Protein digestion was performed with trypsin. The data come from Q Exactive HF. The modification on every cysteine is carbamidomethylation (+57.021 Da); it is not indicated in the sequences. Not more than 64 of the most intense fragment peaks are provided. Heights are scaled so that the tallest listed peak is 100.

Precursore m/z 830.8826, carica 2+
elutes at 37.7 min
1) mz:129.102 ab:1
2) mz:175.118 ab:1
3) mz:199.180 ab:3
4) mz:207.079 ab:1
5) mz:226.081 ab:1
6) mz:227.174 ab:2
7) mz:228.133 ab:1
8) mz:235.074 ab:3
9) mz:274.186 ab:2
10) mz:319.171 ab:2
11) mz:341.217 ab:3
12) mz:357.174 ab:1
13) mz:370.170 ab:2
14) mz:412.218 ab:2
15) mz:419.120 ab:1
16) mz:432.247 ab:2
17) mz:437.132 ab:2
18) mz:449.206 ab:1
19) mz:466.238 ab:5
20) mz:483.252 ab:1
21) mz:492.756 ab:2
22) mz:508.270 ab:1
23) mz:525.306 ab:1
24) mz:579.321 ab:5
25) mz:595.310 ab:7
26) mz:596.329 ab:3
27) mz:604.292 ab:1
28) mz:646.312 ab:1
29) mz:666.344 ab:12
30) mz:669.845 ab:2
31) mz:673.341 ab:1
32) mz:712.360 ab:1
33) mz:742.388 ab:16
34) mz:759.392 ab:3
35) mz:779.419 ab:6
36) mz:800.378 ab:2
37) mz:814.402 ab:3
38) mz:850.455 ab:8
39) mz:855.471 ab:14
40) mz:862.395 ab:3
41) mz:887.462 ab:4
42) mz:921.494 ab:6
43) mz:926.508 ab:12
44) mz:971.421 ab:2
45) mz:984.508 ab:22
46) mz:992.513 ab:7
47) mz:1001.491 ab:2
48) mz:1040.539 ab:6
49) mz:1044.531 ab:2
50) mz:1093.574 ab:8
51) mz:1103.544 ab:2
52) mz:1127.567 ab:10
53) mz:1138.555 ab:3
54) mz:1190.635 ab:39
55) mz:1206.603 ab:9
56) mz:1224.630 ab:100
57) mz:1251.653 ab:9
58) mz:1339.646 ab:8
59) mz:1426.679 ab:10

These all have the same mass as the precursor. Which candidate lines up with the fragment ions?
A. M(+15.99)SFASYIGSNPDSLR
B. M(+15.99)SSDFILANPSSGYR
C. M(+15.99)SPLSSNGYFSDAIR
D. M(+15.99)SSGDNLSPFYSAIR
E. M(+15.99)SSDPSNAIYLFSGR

E

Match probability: 99%
Peak assignments: {"y1": 175.12, "a2": 207.08, "b2": 235.07, "y3": 319.17, "int(PSNA)": 370.17, "b4-H2O": 419.12, "b4": 437.13, "y4-NH3": 449.21, "y4": 466.24, "int(PSNAI)": 483.25, "y5": 579.32, "int(PSNAIY)": 646.31, "y6": 742.39, "y7": 855.47, "y8": 926.51, "y9": 1040.54, "y10": 1127.57, "y11-H2O": 1206.60, "y11": 1224.63, "y12": 1339.65, "y13": 1426.68}